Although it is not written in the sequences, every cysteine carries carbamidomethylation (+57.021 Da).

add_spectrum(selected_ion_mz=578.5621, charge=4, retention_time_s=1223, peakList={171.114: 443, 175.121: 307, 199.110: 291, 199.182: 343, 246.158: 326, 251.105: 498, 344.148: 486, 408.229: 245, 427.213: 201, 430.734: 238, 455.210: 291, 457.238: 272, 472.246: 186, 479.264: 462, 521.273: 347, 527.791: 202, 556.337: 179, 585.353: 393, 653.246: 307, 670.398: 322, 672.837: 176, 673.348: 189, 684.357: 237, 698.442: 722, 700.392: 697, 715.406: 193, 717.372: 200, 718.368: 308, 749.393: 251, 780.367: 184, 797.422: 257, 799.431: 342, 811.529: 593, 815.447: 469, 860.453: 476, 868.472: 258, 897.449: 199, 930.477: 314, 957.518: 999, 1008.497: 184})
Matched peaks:
ion	m/z
y1 +R	175.121
y2 +A	246.158
y7	797.422
y8 +A	868.472
b7	799.431
b12^2	672.837
Likeliest peptide: LDRDSLVHSSPHVALSHVDAR
Reliability: probable
Molecular formula: C98H159N33O32
Theoretical neutral mass: 2310.1829 Da
Precursor mass error: +15.7 ppm
Order taken from the database: L1-V7, H8-H12, L15-D19

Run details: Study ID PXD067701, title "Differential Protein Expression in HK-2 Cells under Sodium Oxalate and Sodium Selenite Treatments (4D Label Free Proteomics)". Origin (species): Homo sapiens. The sample: strain: HK-2; material: cells. For digestion, trypsin was used. Mass spectrometer: Q Exactive. Fragmentation method: HCD.